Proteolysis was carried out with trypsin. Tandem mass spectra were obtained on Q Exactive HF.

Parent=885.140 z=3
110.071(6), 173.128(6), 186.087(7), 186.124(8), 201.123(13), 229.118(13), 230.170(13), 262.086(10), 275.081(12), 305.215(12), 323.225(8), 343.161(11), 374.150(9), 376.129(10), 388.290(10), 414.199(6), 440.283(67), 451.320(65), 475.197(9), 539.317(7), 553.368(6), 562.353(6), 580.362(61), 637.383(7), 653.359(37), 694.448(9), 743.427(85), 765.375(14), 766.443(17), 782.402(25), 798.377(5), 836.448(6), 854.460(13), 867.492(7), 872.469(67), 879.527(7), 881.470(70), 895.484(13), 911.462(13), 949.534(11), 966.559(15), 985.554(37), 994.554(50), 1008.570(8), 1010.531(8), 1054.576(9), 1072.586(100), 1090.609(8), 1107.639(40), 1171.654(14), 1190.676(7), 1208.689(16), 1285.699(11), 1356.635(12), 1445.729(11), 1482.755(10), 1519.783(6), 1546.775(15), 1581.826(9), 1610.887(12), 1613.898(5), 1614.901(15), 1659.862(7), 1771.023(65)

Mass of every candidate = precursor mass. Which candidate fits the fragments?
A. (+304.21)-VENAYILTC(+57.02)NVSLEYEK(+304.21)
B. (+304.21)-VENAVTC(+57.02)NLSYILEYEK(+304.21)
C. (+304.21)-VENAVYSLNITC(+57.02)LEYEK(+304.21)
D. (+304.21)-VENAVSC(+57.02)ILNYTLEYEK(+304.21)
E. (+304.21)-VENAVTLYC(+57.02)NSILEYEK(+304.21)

The answer is (+304.21)-VENAYILTC(+57.02)NVSLEYEK(+304.21), option A. Matching b and y ions: 17 for A, 5 for B, 5 for C, 5 for D and 5 for E.

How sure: 0.99
Explained peaks:
173.128,internal SL-CO
186.087,internal NA
201.123,internal SL
262.086,internal TC(+57.02)
275.081,internal C(+57.02)N
305.215,cleaved tag
374.150,internal C(+57.02)NV
376.129,internal TC(+57.02)N
451.320,y1
475.197,internal TC(+57.02)NV
562.353,y2-H2O
580.362,y2
743.427,y3
765.375,y10-NH3^2
854.460,y4-H2O
872.469,y4
881.470,b5
966.559,a6
985.554,y5
994.554,b6
1054.576,y6-H2O
1072.586,y6
1090.609,b7-NH3
1107.639,b7
1171.654,y7
1190.676,b8-H2O
1208.689,b8
1285.699,y8
1445.729,y9
1482.755,b10
1546.775,y10
1581.826,b11
1659.862,y11